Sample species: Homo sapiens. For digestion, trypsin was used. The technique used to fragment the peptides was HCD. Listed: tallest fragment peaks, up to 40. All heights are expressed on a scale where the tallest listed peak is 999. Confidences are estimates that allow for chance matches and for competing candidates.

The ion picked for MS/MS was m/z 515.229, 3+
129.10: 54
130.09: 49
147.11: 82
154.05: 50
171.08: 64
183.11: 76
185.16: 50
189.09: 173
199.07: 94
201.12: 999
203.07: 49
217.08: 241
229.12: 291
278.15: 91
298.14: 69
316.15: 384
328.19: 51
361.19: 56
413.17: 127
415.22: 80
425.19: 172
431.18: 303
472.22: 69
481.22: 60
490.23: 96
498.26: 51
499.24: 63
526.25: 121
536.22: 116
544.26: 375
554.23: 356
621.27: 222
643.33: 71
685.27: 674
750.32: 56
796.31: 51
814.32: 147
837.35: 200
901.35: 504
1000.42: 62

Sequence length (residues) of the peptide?
The peptide is 13 residues long.

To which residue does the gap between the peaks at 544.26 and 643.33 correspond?
They sit 99.07 apart, and that matches valine (V) (residue mass 99.07).

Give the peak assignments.
147.11: y1, 278.15: y2, 425.19: y3, 554.23: y4, 685.27: y5, 814.32: y6, 901.35: y7, 1000.42: y8, 229.12: b2, 316.15: b3, 431.18: b4, 544.26: b5, 643.33: b6, 129.10: y1-H2O, 130.09: y1-NH3, 361.19: y3-CH4SO, 490.23: y4-CH4SO, 536.22: y4-H2O, 621.27: y5-CH4SO, 750.32: y6-CH4SO, 796.31: y6-H2O, 837.35: y7-CH4SO, 413.17: b4-H2O, 526.25: b5-H2O, 201.12: a2, 189.09: SE-CO internal, 199.07: SE-H2O internal, 203.07: SD internal, 217.08: SE internal, 328.19: DLV internal, 415.22: SDLV internal

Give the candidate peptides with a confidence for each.
DLSDLVSEMEM[Oxidation]MK
Probability correct: 90%
Could also be: DLSDLVSEMEMM[Oxidation]K (10%)
Too few site-determining ions to place the modification firmly.

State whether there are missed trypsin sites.
No missed cleavages.